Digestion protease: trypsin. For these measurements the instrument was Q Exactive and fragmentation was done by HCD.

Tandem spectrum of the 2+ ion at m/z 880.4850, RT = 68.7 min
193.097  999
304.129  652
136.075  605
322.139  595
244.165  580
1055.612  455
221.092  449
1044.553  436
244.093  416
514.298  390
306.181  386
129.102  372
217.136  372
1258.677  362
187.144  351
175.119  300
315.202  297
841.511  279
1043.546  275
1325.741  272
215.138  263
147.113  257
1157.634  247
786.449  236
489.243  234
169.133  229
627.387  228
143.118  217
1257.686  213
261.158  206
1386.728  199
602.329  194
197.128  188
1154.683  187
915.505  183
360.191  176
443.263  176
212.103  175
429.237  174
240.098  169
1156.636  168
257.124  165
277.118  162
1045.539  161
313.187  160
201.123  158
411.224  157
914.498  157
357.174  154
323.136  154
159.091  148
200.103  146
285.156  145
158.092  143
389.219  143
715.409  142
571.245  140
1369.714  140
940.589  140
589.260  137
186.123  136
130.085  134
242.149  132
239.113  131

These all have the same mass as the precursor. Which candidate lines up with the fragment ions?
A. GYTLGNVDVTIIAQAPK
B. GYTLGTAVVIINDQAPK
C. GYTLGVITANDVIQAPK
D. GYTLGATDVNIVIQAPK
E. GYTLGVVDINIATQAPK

A

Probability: 0.99
Fragment matches:
- 147.113: y1 +K
- 244.165: y2 +P
- 315.202: y3 +A
- 443.263: y4 +Q
- 514.298: y5 +A
- 627.387: y6 +I
- 841.511: y8 +TI
- 940.589: y9 +V
- 1055.612: y10 +D
- 1154.683: y11 +V
- 1325.741: y13 +GN
- 221.092: b2 +GY
- 322.139: b3 +T
- 129.102: y1-18
- 130.085: y1-17
- 304.129: b3-18
- 589.260: b6-17
- 193.097: a2
- 187.144: int. TL-28
- 197.128: int. TL-18
- 200.103: int. AQ
- 201.123: int. VT
- 215.138: int. TL
- 285.156: int. LGN
- 313.187: int. IAQ
- 429.237: int. DVTI
- 136.075: imm. Y